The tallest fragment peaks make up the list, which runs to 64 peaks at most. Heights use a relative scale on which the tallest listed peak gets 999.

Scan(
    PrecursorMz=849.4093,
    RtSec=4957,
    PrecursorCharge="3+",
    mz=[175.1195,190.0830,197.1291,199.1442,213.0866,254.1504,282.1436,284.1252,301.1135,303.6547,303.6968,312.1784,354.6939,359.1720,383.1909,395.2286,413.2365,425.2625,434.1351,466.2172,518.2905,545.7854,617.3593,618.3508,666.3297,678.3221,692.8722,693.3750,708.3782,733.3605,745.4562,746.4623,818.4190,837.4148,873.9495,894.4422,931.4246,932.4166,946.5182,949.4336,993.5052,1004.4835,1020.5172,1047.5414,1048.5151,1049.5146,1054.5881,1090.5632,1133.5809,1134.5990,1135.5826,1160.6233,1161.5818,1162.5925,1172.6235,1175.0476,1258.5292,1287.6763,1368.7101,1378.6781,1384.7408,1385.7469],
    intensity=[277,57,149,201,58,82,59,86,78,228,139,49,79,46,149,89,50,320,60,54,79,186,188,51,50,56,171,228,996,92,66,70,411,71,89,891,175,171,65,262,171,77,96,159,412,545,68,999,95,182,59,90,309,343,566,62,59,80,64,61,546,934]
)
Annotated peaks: 175.12 y1 +R | 312.18 y2 +H | 425.26 y3 +I | 708.38 y6 +PAD | 354.69 y6++ | 837.41 y7 +E | 894.44 y8 +G | 993.51 y9 +V | 1090.56 y10 +P | 545.79 y10++ | 199.14 b2 +VV | 359.17 b3 +C(+57.02) | 254.15 int PVG | 284.13 int GEP | 383.19 int PVGE | 434.14 int C(+57.02)TGD
Possible peptides:
1. VVC(+57.02)TGDFKFDWTPVGEPADIHR (0.90)
Elemental formula: C115H168N30O34S | Calculated monoisotopic mass: 2545.2060 Da | Explained intensity: 37% | Protein: Ribonuclease J (rnj, A0AAX1K145) | Location: 161-182 | Precursor neutral mass: 2545.206 Da
Likely interfering peptide: RYANLDDTVIPDAENLKVTLER (3+), giving 518.29 y4 | 617.36 y5 | 733.36 b6 | 745.46 y6 | 949.43 b8 | 1161.58 b10 | 1384.74 y12

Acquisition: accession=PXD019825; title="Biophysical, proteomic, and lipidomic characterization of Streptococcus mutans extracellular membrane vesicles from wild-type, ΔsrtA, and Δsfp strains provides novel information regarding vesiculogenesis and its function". The sample analysed here came from Streptococcus mutans serotype C. The sample: material: cytoplasmic membrane; medium: Terleckyj defined medium; genotype: wild type. Digestion of the proteins employed trypsin. The experiment used Q Exactive HF as its mass spectrometer.